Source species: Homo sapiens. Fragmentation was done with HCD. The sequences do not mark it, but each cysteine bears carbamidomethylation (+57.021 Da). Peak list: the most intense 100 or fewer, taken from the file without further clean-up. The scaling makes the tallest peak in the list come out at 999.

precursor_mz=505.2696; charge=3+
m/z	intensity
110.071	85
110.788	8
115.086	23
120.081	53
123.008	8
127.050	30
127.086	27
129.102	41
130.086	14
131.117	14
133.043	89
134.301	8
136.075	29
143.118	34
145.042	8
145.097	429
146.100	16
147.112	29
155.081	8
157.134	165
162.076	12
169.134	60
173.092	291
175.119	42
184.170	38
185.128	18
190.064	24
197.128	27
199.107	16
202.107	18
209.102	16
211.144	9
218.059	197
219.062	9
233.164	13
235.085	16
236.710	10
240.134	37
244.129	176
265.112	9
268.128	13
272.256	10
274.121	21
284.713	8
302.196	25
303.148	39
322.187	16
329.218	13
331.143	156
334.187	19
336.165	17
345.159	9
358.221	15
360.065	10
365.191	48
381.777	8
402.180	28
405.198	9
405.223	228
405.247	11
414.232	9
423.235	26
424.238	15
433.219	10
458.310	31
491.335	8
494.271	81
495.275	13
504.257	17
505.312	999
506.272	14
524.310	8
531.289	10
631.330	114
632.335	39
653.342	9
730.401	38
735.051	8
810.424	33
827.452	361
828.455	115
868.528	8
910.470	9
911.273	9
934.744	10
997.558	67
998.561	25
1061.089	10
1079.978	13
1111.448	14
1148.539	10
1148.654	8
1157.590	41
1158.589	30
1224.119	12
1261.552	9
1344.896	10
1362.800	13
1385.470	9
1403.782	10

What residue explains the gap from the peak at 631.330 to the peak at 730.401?
The step is 99.071; valine (V) has residue mass 99.068 and matches it.

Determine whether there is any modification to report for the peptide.
No, none.

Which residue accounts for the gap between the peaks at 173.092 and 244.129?
The gap equals 71.037 and corresponds to alanine (A), which has a residue mass of 71.037.

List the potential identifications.
TAAICGLPVHATFR 99%

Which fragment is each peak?
110.071	Imm-H
120.081	Imm-F
133.043	Imm-C(cam)
145.097	a(2)
146.100	a(2) M+1
155.081	b(2)-H2O
157.134	internal-AI-CO
169.134	internal-PV-CO
173.092	b(2)
175.119	y(1)
185.128	internal-AI
190.064	internal-CG-CO
197.128	internal-PV
209.102	internal-HA
211.144	internal-LP
218.059	internal-CG
219.062	internal-CG M+1
244.129	b(3)
274.121	internal-IC
322.187	y(2)
331.143	internal-ICG
334.187	internal-PVH
345.159	internal-AIC
402.180	internal-AICG
405.223	y(3)-H2O
414.232	y(7)^2
423.235	y(3)
424.238	y(3) M+1
494.271	y(4)
495.275	y(4) M+1
506.272	internal-PVHAT
631.330	y(5)
632.335	y(5) M+1
653.342	internal-PVHATF
730.401	y(6)
810.424	y(7)-NH3
827.452	y(7)
828.455	y(7) M+1
997.558	y(9)
998.561	y(9) M+1
1157.590	y(10)
1158.589	y(10) M+1

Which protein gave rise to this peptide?
Sodium-dependent phosphate transporter 2 (SLC20A2, Q08357), residues 390 to 403.

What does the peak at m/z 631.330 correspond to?
The ion at m/z 631.330 is y(5), corresponding to the last 5 residues (HATFR), charge 1+.

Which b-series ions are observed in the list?
b2 and b3.